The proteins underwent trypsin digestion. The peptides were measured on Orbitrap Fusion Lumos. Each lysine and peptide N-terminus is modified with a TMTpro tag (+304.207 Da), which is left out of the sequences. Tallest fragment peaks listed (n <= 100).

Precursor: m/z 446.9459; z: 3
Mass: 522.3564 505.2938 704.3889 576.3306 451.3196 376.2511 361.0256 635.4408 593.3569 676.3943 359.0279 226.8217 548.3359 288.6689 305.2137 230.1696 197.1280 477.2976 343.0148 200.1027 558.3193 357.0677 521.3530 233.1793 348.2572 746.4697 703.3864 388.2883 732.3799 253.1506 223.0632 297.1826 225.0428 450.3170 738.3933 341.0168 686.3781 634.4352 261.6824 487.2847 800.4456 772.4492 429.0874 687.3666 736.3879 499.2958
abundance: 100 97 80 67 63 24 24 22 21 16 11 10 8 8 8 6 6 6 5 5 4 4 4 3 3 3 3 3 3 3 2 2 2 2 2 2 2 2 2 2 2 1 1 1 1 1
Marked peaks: 200.1027 -> int. AQ | 261.6824 -> y2^2 | 305.2137 -> cleaved tag | 348.2572 -> a1 | 376.2511 -> b1 | 451.3196 -> y1 | 477.2976 -> a2 | 487.2847 -> b2-H2O | 505.2938 -> b2 | 522.3564 -> y2 | 548.3359 -> a3 | 558.3193 -> b3-H2O | 576.3306 -> b3 | 635.4408 -> y3 | 676.3943 -> a4 | 686.3781 -> b4-H2O | 687.3666 -> b4-NH3 | 704.3889 -> b4 | 746.4697 -> y4-NH3 | 800.4456 -> b5-NH3
Sequences that fit:
1. AEAQIAK, 0.98
Formula: C47[13C]14H105N11[15N]4O17; Theoretical neutral mass: 1337.8164 Da; Precursor error: -0.4 ppm; Explained intensity: 79%; Backbone bonds with an ion: 6 of 6; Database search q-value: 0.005; Order not fixed by the main ion series: none